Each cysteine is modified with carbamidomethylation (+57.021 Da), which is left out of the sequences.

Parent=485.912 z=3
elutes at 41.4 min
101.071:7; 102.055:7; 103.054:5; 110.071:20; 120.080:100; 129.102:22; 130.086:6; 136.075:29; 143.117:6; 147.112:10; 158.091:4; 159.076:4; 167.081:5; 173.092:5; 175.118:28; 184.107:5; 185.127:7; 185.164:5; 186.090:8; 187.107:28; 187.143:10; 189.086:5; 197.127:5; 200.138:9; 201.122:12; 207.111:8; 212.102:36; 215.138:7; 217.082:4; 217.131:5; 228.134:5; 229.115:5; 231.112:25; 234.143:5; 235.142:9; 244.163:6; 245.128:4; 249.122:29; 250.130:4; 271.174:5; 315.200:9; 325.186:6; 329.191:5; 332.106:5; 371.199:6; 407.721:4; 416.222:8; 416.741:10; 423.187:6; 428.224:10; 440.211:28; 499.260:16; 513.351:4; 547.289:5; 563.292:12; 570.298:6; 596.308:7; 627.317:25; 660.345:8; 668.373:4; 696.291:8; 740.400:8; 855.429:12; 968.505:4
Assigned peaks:
a1 102.055
H immonium 110.071
F immonium 120.080
y1-H2O 129.102
y1-NH3 130.086
y1 147.112
y2 234.143
a2 249.122
y5++ 250.130
internal PNI 325.186
y3 371.199
y4 428.224
internal PNID 440.211
y5 499.260
y6 570.298
y7 627.317
y8 740.400
y9 855.429
y10 968.505
Matches:
- EFPNIDIGAAGHSK | 0.99
PTMs: none
Elemental formula: C64H98N18O21
Intensity explained: 45%
Backbone bonds with an ion: 10 of 13
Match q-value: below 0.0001
Protein: UDP-Glucose-Pyrophosphorylase/Phosphoglucomutase (UGP/PGM, B7GE51)
Taxon: Phaeodactylum tricornutum
Order not fixed by the main ion series: E1-N4

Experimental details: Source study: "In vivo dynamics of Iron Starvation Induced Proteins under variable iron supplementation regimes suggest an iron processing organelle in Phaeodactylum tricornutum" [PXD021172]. In terms of species, the sample is from Phaeodactylum tricornutum. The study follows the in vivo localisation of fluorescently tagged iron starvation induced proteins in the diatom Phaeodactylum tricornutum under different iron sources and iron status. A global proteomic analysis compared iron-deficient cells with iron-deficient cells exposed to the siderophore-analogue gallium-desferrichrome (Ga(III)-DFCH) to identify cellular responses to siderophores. The sample: material: cells. Cleaved with trypsin. Spectrometer: Q Exactive Plus.